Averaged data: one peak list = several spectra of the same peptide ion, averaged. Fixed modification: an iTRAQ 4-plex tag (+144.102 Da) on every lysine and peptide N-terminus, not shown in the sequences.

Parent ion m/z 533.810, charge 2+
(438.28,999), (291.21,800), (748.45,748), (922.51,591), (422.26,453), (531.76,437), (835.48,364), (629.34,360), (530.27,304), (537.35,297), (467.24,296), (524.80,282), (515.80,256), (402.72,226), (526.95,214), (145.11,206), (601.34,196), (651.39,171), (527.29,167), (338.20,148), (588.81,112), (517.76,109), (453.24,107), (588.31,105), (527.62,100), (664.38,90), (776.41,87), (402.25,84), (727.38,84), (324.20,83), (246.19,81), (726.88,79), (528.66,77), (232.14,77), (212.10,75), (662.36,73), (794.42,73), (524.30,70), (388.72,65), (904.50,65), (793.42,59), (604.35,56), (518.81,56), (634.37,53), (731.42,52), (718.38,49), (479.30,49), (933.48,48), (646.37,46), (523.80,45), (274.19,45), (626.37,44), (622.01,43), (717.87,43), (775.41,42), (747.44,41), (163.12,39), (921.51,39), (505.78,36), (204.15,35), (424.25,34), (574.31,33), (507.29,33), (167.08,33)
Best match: SSPNVFK (prob. 99%)
Elemental formula: C43[13C]6H79N11[15N]2O13
Theoretical neutral mass: 1065.6062 Da
Intensity explained: 50%
Bonds covered: 6 of 6
Order not shown by the fragments: none
Peak identities:
(438.28,999) "y2+", (291.21,800) "y1+", (748.45,748) "y5+", (922.51,591) "?", (422.26,453) "?", (531.76,437) "?", (835.48,364) "y6+", (629.34,360) "b5+", (530.27,304) "b4+", (537.35,297) "y3+", (467.24,296) "?", (524.80,282) "precursor-H2O++", (515.80,256) "?", (402.72,226) "?", (526.95,214) "?", (145.11,206) "cleaved tag", (601.34,196) "a5+", (651.39,171) "y4+", (527.29,167) "?", (338.20,148) "?", (588.81,112) "?", (517.76,109) "?", (453.24,107) "?", (588.31,105) "?", (527.62,100) "?", (664.38,90) "?", (776.41,87) "b6+", (402.25,84) "?", (727.38,84) "?", (324.20,83) "?", (246.19,81) "?", (726.88,79) "?", (528.66,77) "?", (232.14,77) "b1+", (212.10,75) "int. PN", (662.36,73) "?", (794.42,73) "?", (524.30,70) "?", (388.72,65) "?", (904.50,65) "?", (793.42,59) "?", (604.35,56) "?", (518.81,56) "?", (634.37,53) "y4-NH3+", (731.42,52) "y5-NH3+", (718.38,49) "?", (479.30,49) "?", (933.48,48) "?", (646.37,46) "?", (523.80,45) "?", (274.19,45) "y1-NH3+", (626.37,44) "?", (622.01,43) "?", (717.87,43) "?", (775.41,42) "?", (747.44,41) "?", (163.12,39) "?", (921.51,39) "?", (505.78,36) "?", (204.15,35) "a1+", (424.25,34) "?", (574.31,33) "?", (507.29,33) "?", (167.08,33) "?"

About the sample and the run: The sample was taken from Plasmodium falciparum. The fragmentation method was HCD.